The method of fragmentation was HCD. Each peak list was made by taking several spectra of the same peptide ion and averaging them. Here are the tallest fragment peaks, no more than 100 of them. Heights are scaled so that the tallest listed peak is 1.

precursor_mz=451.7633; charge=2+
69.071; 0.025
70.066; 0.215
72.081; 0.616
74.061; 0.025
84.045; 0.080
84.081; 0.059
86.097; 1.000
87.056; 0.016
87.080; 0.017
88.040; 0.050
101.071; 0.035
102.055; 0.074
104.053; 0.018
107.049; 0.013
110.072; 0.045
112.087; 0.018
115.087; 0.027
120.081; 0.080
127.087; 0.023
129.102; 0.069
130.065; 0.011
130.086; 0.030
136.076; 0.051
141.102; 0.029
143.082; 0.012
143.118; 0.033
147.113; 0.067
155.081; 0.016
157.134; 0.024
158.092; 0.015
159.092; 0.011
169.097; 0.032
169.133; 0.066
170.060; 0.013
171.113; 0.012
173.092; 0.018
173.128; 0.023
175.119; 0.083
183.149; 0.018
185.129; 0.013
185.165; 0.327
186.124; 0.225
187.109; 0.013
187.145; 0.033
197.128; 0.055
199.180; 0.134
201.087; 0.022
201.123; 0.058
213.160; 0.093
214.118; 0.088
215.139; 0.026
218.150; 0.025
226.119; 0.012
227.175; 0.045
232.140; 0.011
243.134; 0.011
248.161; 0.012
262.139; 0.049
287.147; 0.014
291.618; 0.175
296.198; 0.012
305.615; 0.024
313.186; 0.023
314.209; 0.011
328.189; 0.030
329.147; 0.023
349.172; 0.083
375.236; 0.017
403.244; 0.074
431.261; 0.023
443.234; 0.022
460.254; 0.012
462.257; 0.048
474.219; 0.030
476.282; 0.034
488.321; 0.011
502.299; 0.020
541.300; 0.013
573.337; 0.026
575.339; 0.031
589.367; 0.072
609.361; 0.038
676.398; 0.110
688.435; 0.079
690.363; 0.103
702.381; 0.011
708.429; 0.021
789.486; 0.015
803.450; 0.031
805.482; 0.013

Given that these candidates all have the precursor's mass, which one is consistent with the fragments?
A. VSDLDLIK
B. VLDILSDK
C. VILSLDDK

B
b and y ion matches: 4 for A, 9 for B and 5 for C.

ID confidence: near certain, 99%
What each peak is: {"y1": 147.113, "y2": 262.139, "y3": 349.172, "y4": 462.257, "y5": 575.339, "y6": 690.363, "y7": 803.450, "b2": 213.160, "b3": 328.189, "y1-H2O": 129.102, "y1-NH3": 130.086, "a2": 185.165, "int(LS-CO)": 173.128, "int(IL-CO)": 199.180, "int(LS)": 201.123, "int(IL)": 227.175, "int(ILS-H2O)": 296.198, "int(ILS)": 314.209, "immonium V": 72.081, "immonium K-NH3": 84.081, "immonium L/I": 86.097, "immonium D": 88.040}